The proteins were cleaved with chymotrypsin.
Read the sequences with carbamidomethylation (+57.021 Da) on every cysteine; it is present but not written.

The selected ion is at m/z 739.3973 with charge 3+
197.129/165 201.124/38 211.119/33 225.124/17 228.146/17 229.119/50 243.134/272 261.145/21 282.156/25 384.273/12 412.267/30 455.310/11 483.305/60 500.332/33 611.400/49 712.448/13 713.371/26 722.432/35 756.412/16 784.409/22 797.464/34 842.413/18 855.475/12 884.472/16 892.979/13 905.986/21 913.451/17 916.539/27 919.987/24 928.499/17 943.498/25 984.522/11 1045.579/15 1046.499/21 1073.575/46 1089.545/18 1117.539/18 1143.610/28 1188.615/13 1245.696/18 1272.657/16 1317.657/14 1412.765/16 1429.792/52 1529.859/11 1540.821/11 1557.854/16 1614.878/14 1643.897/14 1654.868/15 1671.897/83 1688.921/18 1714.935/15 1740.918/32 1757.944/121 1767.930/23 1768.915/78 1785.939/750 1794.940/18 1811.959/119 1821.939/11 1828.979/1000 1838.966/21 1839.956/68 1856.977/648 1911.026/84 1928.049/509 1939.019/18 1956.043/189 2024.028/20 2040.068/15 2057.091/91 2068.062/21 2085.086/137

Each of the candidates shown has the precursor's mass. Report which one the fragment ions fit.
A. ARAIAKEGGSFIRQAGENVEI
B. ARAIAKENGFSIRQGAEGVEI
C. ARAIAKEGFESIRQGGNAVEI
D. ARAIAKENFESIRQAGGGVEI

Answer: C
The b and y ions that match come to 9 for A, 8 for B, 18 for C and 9 for D.

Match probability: 0.99
Fragment assignments: 261.15: y2, 943.50: y9, 1143.61: y11, 1272.66: y12, 228.15: b2, 412.27: b4, 483.31: b5, 611.40: b6, 797.46: b8, 1073.58: b10, 1429.79: b13, 1557.85: b14, 1614.88: b15, 1671.90: b16, 1785.94: b17, 1856.98: b18, 1956.04: b19, 2085.09: b20, 243.13: y2-H2O, 211.12: b2-NH3, 282.16: b3-NH3, 722.43: b7-H2O, 1412.77: b13-NH3, 1540.82: b14-NH3, 1654.87: b16-NH3, 1767.93: b17-H2O, 1768.92: b17-NH3, 884.47: b17-H2O²⁺, 1838.97: b18-H2O, 1839.96: b18-NH3, 919.99: b18-H2O²⁺, 1939.02: b19-NH3, 2068.06: b20-NH3, 384.27: a4, 455.31: a5, 1045.58: a10, 1529.86: a14, 1643.90: a16, 1757.94: a17, 1828.98: a18, 1928.05: a19, 2057.09: a20, 201.12: internal SI, 229.12: internal VE